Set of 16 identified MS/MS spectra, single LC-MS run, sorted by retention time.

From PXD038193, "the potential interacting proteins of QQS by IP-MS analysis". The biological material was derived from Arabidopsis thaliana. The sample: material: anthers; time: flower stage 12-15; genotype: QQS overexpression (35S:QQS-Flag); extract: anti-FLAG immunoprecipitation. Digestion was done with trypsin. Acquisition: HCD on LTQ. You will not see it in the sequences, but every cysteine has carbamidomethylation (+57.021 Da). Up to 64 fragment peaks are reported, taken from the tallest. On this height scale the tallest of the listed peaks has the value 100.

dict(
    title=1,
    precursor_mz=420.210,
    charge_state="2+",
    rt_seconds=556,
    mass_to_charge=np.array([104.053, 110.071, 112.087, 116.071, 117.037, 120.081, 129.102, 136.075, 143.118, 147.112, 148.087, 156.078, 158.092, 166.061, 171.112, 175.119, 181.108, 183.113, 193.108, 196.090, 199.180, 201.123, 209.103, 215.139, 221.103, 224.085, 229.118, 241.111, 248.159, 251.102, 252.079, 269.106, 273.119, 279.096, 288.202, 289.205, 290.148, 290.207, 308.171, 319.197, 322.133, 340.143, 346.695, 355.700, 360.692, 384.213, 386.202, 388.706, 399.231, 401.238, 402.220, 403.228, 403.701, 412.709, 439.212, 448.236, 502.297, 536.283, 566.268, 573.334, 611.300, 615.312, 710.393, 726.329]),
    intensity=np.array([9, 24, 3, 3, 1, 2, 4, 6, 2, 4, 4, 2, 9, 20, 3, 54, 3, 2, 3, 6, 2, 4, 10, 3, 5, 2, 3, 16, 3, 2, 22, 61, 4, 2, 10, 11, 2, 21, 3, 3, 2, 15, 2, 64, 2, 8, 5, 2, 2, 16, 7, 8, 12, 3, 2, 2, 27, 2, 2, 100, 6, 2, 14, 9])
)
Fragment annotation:
129.10 y1-H2O
136.08 immonium Y
147.11 y1
201.12 a2
229.12 b2
248.16 y2
319.20 y3
448.24 y4
611.30 y5
726.33 y6
Match: IDYEATK (strong, 90%)

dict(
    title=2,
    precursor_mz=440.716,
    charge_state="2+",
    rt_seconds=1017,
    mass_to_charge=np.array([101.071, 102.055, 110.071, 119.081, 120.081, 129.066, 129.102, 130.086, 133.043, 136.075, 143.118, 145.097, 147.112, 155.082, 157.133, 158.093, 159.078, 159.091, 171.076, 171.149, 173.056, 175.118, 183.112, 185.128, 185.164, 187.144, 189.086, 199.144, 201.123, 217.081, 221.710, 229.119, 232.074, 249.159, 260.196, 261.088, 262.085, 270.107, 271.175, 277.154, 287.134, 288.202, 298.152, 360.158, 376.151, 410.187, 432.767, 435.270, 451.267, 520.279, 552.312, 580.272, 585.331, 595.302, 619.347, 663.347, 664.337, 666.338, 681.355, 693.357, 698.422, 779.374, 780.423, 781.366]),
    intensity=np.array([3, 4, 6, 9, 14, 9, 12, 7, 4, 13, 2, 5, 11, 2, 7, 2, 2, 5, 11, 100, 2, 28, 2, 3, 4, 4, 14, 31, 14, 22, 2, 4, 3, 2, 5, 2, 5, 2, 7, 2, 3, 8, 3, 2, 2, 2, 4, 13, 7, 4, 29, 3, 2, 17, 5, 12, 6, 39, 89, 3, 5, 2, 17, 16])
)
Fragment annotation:
102.06 immonium E
129.10 y1-H2O
130.09 y1-NH3
133.04 immonium C(cam)
147.11 y1
260.20 y2
262.09 b2
520.28 y4
619.35 y5
779.37 y6
Match: TCVMEIK (strong, 90%)
Probably co-isolated: TDACFIR (2+, m/z 441.71): y1 175.12, b2 217.08, y2 288.20, y3 435.27, y4 595.30, y5 666.34, y6 781.37

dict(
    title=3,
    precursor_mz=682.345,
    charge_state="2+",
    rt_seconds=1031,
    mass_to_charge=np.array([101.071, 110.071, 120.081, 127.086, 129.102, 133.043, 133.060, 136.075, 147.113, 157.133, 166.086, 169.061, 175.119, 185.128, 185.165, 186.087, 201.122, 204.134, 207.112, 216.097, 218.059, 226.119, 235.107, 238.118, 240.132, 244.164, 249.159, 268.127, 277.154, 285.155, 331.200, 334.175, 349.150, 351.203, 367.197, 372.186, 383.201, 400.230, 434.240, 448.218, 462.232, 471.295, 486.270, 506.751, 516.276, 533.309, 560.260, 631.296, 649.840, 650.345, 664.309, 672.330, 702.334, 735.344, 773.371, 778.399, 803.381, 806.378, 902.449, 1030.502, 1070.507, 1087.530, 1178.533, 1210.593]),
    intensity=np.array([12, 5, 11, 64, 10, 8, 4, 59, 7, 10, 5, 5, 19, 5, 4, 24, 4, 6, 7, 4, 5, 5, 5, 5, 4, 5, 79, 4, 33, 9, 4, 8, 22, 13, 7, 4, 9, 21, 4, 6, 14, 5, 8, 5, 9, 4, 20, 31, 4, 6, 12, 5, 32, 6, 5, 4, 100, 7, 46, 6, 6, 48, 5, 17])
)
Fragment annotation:
101.07 immonium Q
133.04 immonium C(cam)
136.08 immonium Y
175.12 y1
186.09 int GQ
201.12 int VT
226.12 int PQ
249.16 a2
277.15 b2
285.16 int GQV
334.18 b3
349.15 int YGQ
383.20 y3-NH3
400.23 y3
434.24 a4
448.22 int YGQV
462.23 b4
506.75 y9-H2O++
560.26 y4
631.30 y5
702.33 y6
803.38 y7
902.45 y8
1030.50 y9
1070.51 y10-NH3
1087.53 y10
Match: LYGQVTAACPQR (very strong, 99%)

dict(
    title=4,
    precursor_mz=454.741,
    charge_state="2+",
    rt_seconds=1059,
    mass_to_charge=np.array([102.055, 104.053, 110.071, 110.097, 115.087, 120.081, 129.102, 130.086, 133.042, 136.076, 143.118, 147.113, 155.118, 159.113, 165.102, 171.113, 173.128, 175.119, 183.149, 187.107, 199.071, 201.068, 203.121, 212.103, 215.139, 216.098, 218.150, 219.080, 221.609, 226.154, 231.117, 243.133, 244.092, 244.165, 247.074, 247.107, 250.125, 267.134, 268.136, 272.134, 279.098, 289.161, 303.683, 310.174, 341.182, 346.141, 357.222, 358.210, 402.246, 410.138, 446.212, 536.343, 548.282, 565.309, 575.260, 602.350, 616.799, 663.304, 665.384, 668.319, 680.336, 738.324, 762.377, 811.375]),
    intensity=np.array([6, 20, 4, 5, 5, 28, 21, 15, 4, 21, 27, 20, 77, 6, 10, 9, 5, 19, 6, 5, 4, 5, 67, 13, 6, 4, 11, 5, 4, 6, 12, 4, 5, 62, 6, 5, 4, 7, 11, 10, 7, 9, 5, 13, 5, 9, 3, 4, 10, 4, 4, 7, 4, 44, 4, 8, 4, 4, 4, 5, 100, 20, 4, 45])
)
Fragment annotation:
102.06 immonium E
129.10 y1-H2O
130.09 y1-NH3
136.08 immonium Y
147.11 y1
216.10 a2
244.09 b2
310.17 y2
536.34 y4
665.38 y5
Match: NEELLYK (strong, 90%)

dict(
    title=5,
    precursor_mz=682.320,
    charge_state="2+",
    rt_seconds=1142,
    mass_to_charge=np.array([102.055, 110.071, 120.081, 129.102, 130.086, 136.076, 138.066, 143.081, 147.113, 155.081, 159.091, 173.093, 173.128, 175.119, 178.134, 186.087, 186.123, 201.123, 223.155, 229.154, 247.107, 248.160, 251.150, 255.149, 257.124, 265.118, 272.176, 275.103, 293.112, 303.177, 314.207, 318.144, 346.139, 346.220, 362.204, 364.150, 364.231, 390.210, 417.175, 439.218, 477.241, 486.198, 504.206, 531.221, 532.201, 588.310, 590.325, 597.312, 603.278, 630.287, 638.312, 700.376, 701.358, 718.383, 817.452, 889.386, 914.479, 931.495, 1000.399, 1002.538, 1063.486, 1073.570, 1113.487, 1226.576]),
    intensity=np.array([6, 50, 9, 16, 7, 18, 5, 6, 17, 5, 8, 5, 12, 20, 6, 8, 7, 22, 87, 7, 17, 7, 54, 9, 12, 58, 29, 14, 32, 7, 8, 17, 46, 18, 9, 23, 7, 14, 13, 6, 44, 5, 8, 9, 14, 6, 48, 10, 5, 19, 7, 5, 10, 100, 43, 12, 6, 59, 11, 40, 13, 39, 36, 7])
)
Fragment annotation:
102.06 immonium E
110.07 immonium H
120.08 immonium F
129.10 y1-H2O
130.09 y1-NH3
147.11 y1
223.16 a2
248.16 y2
251.15 b2
314.21 int ILS
346.22 b3-H2O
362.20 y3
364.23 b3
638.31 y5
1000.40 y8
1113.49 y9
1226.58 y10
Match: HILSCDFENTK (very strong, 99%)

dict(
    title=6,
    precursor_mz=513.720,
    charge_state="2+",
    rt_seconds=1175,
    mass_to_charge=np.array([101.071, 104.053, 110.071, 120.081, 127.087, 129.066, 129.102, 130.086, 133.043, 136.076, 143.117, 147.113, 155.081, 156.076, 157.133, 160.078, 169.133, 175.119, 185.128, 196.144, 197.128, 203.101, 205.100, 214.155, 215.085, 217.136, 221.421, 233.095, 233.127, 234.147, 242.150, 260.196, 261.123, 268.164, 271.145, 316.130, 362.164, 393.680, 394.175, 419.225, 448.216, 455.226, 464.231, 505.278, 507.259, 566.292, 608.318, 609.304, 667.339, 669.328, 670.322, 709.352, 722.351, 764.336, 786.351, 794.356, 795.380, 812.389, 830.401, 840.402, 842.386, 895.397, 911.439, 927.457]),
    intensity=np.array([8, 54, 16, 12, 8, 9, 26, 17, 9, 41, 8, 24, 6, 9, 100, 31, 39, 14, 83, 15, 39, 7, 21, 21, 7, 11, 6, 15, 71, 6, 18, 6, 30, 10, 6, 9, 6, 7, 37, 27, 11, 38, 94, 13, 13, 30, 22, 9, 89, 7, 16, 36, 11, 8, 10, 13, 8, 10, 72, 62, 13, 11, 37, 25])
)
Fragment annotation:
104.05 immonium M
129.10 y1-H2O
130.09 y1-NH3
133.04 immonium C(cam)
147.11 y1
205.10 a2
215.09 b2-H2O
233.10 b2
448.22 y3
794.36 y6
895.40 y7
Match: MTSVCWDK (strong, 90%)

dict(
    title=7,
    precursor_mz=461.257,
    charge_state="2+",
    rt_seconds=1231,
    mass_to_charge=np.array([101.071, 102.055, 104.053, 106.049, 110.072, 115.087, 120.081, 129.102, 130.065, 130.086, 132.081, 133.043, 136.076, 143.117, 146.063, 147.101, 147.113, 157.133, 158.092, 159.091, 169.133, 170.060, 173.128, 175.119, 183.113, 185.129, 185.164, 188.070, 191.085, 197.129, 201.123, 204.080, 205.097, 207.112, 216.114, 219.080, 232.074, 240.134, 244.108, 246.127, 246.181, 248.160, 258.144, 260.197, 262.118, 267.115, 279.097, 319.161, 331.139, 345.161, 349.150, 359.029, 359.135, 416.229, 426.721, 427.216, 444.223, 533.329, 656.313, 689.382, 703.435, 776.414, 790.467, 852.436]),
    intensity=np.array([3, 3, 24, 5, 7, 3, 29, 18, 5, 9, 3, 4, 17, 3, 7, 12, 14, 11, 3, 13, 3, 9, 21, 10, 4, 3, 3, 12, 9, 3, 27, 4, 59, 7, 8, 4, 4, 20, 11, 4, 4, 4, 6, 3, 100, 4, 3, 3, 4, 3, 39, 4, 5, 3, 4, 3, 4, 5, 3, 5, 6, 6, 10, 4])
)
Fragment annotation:
104.05 immonium M
129.10 y1-H2O
130.09 y1-NH3
147.11 y1
191.09 a2
219.08 b2
248.16 y2
533.33 y5
703.44 y7
790.47 y8
Match: MSGIATLTK (strong, 90%)

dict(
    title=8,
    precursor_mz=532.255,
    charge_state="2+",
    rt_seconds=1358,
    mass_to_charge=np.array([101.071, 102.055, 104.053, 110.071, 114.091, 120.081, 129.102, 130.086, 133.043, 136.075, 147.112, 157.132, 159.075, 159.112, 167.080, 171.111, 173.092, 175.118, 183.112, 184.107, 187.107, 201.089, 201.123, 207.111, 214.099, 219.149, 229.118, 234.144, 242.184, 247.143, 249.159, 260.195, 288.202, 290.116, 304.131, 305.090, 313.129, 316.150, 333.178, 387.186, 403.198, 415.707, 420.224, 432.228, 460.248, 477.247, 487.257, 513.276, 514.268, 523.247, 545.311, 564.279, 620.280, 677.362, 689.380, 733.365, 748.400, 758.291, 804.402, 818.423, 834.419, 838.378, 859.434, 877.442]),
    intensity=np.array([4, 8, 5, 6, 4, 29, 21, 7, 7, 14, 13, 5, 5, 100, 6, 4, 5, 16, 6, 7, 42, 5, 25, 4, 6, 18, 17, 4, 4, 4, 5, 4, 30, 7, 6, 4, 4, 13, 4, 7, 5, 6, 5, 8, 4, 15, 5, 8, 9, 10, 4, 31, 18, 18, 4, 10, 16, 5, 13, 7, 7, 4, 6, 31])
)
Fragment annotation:
101.07 a1
104.05 immonium M
133.04 immonium C(cam)
175.12 y1
288.20 y2
313.13 b3-H2O
460.25 y4
523.25 parent-H2O++
620.28 y5
733.37 y6
758.29 b7-H2O
804.40 y7
Match: QMAICGDLR (very strong, 99%)

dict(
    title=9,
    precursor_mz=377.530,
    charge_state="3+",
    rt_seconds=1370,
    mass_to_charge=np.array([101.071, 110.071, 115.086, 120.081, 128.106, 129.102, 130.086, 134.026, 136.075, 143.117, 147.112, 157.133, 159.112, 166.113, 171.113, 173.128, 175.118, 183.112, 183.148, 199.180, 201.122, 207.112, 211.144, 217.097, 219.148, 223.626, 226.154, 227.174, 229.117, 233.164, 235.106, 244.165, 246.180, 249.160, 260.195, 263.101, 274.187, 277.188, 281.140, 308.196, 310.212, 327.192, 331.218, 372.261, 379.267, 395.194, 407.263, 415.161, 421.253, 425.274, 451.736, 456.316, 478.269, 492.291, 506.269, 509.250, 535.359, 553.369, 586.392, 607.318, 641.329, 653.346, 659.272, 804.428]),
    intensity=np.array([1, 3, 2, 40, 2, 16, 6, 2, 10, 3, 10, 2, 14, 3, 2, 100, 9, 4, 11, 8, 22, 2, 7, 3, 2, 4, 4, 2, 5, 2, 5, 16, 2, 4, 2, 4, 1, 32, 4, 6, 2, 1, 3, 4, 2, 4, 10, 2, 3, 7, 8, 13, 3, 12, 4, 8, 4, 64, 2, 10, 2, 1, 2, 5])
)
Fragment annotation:
166.11 y2++
175.12 y1
201.12 a2
223.63 y3++
229.12 b2
281.14 y4++
331.22 y2
395.19 y6++
451.74 y7++
509.25 y8++
659.27 y5-NH3
Match: LDLLDDDRR (strong, 90%)

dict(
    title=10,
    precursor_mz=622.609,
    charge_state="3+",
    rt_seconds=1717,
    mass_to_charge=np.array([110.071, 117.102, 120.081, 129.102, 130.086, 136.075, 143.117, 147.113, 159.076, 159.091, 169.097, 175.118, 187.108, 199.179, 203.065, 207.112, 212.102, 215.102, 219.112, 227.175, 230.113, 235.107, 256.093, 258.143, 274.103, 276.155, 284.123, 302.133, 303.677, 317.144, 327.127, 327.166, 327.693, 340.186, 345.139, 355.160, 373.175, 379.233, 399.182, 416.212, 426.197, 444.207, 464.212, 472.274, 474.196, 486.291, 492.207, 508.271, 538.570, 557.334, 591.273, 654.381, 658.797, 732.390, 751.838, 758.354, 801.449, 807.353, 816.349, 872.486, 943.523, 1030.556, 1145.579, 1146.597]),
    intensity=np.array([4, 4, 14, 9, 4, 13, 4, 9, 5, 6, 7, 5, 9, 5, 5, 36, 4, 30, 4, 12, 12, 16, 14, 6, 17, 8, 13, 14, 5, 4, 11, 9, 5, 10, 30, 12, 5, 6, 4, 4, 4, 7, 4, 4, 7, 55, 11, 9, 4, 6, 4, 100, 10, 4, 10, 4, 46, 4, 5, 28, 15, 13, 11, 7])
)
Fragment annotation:
110.07 immonium H
120.08 immonium F
159.09 immonium W
175.12 y1
207.11 a2
235.11 b2
327.17 y5-H2O++
444.21 y7++
658.80 y11++
751.84 y12++
758.35 y6
807.35 y13-H2O++
816.35 y13++
Match: SFEWGEDKESHDMLR (strong, 90%)
Species: Arabidopsis thaliana

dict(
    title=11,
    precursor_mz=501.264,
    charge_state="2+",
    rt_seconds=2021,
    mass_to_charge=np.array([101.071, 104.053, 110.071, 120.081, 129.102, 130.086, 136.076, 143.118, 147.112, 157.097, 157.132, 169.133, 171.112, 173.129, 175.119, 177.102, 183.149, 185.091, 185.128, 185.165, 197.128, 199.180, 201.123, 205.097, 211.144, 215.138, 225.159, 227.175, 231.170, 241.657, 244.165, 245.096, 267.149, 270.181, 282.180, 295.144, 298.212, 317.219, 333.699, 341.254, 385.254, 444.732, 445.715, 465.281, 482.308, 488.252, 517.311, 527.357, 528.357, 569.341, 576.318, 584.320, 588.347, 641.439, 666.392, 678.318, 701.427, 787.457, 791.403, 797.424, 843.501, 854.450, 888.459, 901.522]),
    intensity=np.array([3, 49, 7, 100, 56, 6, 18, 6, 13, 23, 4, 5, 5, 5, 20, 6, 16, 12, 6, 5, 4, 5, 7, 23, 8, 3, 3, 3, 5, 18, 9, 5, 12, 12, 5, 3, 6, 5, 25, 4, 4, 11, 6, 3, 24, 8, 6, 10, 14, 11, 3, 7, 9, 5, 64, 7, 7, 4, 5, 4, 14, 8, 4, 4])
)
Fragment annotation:
104.05 immonium M
120.08 immonium F
157.10 int PS-CO
175.12 y1
177.10 a2
183.15 int PL-CO
185.09 int PS
205.10 b2
211.14 int PL
241.66 y4++
333.70 y6++
385.25 y3
465.28 y4-NH3
482.31 y4
569.34 y5
666.39 y6
854.45 y8
Match: FGMPSPPLR (very strong, 99%)

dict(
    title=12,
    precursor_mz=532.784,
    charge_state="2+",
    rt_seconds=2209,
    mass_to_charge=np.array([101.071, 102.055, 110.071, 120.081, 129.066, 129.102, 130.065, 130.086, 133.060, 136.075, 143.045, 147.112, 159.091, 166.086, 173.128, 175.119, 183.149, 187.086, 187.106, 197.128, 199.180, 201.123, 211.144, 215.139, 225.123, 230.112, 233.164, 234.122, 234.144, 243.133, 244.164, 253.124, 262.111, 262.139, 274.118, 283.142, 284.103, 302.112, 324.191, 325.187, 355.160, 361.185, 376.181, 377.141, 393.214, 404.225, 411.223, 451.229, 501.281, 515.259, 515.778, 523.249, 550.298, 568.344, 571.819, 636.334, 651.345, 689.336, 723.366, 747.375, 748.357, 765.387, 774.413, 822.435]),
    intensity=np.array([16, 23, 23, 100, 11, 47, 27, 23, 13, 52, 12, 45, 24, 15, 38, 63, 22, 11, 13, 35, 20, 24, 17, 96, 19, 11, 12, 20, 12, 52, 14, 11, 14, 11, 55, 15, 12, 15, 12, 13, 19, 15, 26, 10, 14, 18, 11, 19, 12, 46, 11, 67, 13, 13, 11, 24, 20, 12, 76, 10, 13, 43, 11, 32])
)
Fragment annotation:
102.06 a1
120.08 immonium F
129.10 y1-H2O
130.09 y1-NH3
147.11 y1
215.14 a2
225.12 b2-H2O
243.13 b2
253.12 y4-H2O++
262.14 y2
324.19 b3-H2O
376.18 y3
411.22 b4-H2O
523.25 y4
636.33 y5
723.37 y6
822.44 y7
Match: ELVSIFNDK (very strong, 99%)

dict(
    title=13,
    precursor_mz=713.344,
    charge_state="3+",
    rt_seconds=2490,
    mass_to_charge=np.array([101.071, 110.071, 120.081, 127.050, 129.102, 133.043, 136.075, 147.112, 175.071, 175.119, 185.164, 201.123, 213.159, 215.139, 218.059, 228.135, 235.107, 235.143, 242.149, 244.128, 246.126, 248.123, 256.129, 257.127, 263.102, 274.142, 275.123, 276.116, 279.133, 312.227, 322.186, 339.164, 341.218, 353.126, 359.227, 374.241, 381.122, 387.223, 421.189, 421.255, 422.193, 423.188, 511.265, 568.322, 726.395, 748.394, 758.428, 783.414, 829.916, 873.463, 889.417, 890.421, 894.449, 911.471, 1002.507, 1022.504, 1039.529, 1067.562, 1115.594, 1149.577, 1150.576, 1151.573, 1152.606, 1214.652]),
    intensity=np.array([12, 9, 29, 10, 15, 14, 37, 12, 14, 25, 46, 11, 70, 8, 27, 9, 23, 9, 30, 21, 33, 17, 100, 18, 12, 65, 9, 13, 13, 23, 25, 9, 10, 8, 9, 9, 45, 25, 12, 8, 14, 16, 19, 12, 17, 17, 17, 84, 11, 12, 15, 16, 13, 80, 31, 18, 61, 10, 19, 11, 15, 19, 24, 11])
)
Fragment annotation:
101.07 immonium Q
110.07 immonium H
129.10 y1-H2O
133.04 a1
136.08 immonium Y
147.11 y1
218.06 b2
353.13 a3
381.12 b3
748.39 y14++
758.43 y7
829.92 y15++
1067.56 y10
Match: CGYVYPSMIHATPGVQMVK (strong, 90%)
Probably co-isolated: SSVLQQGGTFVFR (2+, m/z 713.38): b2 175.07, y1 175.12, y2 322.19, b4 387.22, y3 421.26, y4 568.32, y6 726.40, y7 783.41, y8 911.47, y9 1039.53, y10 1152.61

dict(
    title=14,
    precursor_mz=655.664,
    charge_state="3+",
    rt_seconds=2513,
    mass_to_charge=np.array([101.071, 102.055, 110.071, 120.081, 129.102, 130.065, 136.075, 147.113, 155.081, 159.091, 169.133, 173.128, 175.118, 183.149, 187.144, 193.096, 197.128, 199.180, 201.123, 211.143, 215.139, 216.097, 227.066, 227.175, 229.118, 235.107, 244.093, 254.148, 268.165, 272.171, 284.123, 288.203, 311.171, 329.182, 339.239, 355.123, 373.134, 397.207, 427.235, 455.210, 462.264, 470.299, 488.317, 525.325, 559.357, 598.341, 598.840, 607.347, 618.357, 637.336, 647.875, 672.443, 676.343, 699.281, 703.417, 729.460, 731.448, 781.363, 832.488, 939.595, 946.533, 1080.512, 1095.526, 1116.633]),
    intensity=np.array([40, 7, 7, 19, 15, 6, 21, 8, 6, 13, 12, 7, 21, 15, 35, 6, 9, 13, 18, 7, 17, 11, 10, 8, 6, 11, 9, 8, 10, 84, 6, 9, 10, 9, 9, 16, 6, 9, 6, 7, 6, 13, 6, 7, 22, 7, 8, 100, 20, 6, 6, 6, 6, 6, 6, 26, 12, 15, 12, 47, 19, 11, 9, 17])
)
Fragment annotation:
101.07 immonium Q
110.07 immonium H
120.08 immonium F
173.13 a2
175.12 y1
201.12 b2
272.17 y2
311.17 b3-H2O
329.18 b3
637.34 y5
676.34 y12++
Match: LSQIGDPDANFGLLHDPR (strong, 90%)
Probably co-isolated: EDQPLGIAVTLR (2+, m/z 656.37): y2 288.20, b3 373.13, y4 488.32, y5 559.36, y6 672.44, y7 729.46, y9 939.60

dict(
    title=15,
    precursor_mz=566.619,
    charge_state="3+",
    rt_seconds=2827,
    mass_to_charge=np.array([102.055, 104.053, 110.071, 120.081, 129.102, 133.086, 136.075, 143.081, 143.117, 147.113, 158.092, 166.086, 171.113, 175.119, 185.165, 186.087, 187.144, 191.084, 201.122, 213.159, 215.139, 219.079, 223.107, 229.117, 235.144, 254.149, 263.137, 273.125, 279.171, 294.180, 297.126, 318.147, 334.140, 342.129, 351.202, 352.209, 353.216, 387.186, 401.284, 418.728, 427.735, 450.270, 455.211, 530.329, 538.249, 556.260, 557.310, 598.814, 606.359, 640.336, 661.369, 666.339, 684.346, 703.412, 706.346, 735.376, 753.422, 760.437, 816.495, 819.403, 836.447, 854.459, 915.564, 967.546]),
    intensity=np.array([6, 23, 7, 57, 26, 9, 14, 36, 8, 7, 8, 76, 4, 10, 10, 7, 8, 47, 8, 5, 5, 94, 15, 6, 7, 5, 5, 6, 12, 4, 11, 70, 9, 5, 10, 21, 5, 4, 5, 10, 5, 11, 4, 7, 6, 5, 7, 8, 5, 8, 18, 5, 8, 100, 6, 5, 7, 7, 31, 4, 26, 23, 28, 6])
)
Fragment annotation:
102.06 immonium E
104.05 immonium M
110.07 immonium H
158.09 y1-NH3
175.12 y1
201.12 a2
229.12 b2
401.28 y3
530.33 y4
598.81 y10++
661.37 y5
735.38 y12++
760.44 y6
Match: IDCIHNNAVMELLR (strong, 90%)
Species: Arabidopsis thaliana

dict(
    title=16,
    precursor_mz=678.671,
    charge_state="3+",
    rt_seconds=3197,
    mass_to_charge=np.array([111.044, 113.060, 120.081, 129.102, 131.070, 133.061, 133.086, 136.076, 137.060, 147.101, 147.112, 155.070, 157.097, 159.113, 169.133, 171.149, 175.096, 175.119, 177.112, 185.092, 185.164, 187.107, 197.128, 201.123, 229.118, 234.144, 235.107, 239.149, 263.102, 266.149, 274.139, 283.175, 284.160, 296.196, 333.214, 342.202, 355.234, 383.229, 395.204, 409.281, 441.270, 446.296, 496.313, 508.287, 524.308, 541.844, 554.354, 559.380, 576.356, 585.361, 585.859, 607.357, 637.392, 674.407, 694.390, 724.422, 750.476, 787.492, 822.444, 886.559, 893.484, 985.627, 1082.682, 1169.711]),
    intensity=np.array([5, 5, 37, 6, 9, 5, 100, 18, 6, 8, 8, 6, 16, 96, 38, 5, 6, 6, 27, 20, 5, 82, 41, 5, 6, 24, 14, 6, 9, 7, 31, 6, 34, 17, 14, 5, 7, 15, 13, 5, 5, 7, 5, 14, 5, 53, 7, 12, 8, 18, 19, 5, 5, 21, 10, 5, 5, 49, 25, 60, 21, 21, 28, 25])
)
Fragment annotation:
120.08 immonium F
136.08 immonium Y
175.12 y1
235.11 a2
263.10 b2
395.20 y3
508.29 y4
607.36 y5
694.39 y6
822.44 y8
893.48 y9
Match: DFYNGAIGGFVAGASVLGYR (strong, 90%)
Species: Arabidopsis thaliana